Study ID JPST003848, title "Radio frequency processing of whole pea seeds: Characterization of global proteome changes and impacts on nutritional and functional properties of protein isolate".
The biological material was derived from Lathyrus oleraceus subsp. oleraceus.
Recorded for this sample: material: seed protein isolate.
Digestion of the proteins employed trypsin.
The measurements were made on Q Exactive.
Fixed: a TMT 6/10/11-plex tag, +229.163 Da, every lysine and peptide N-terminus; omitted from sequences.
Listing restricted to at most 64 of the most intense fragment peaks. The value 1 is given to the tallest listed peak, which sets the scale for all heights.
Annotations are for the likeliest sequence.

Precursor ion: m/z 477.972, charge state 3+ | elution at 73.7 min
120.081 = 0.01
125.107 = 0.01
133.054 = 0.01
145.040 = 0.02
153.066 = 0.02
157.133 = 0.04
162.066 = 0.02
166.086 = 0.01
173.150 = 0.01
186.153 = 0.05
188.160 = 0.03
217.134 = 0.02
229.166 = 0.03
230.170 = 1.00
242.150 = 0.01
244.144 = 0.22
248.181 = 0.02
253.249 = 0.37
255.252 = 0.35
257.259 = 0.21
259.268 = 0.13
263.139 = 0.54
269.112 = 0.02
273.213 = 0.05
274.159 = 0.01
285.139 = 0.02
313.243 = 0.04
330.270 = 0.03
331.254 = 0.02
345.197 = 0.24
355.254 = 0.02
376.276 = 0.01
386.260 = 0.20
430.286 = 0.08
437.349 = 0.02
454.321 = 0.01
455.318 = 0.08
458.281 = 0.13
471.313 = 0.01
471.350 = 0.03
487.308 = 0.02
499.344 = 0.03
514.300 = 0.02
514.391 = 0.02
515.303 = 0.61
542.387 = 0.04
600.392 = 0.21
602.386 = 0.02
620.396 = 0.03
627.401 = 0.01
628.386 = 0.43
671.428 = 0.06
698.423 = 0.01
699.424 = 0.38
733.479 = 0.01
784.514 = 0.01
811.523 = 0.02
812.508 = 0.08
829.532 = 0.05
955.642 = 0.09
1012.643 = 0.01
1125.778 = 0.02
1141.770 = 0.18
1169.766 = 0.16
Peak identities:
y1 +F: 166.086
y2 +P: 263.139
y3 +K: 620.396
y4 +I: 733.479
b1 +D: 345.197
b2 +L: 458.281
b3 +G: 515.303
b4 +L: 628.386
b5 +A: 699.424
b6 +I: 812.508
b7 +K: 1169.766
y3-H2O: 602.386
a2: 430.286
a3: 487.308
a4: 600.392
a5: 671.428
a6: 784.514
a7: 1141.770
internal-GLA: 242.150
internal-KP: 455.318
internal-IK: 471.350
internal-AIK: 542.387
imm(F): 120.081
tag ion: 230.170
Plausible peptides:
1) DLGLAIKPF (99%)
Molecular formula: C63[13C]8H116N12[15N]2O16
Termini: one end was not made by the enzyme
Order not shown by the fragments: none